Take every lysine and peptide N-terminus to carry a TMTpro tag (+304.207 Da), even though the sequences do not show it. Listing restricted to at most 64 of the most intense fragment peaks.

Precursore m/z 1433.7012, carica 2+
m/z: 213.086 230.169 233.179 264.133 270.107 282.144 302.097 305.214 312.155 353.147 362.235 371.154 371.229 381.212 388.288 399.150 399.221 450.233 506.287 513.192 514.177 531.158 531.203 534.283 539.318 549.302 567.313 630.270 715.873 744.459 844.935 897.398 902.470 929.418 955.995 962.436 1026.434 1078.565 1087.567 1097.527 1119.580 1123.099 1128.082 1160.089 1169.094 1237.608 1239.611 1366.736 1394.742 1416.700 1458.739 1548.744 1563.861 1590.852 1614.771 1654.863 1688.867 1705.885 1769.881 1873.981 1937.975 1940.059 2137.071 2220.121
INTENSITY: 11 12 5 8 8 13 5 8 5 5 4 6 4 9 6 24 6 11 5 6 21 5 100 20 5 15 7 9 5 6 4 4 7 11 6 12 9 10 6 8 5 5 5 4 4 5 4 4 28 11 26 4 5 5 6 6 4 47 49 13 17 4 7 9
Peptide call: GGDM[Oxidation]SEEKPVDPAPTTVPDGEN
Confidence: 90%
Other contenders: -
Modifications: oxidation on M4 | Mass error: +1.5 ppm | Share of listed intensity explained: 68% | Taxon: Mus musculus | Observed mass: 2865.388 Da
Annotated peaks:
mz,ion
213.09,int. DP
270.11,int. PDG
302.10,y3-17
305.21,whole tag
312.16,int. PVD
362.24,b1
399.15,int. PDGE
399.22,int. PTTV
506.29,a3
513.19,y5-18
514.18,y5-17
531.20,y5
534.28,b3
567.31,int. PAPTTV
630.27,y6
744.46,int. KPVD
897.40,b6
929.42,y9
962.44,b7-64
1026.43,b7
1160.09,b17-17(2+)
1394.74,b8-64
1458.74,b8
1590.85,b10-64
1654.86,b10
1705.89,b11-64
1769.88,b11
1873.98,b13-64
1937.98,b13

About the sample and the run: Derived from Mus musculus. Conditions of this sample: strain: C57BL/6J; genotype: wild type; mixed in run: ages 6, 15, 24 and 30 months. Digested with trypsin. Instrument used: Orbitrap Fusion Lumos.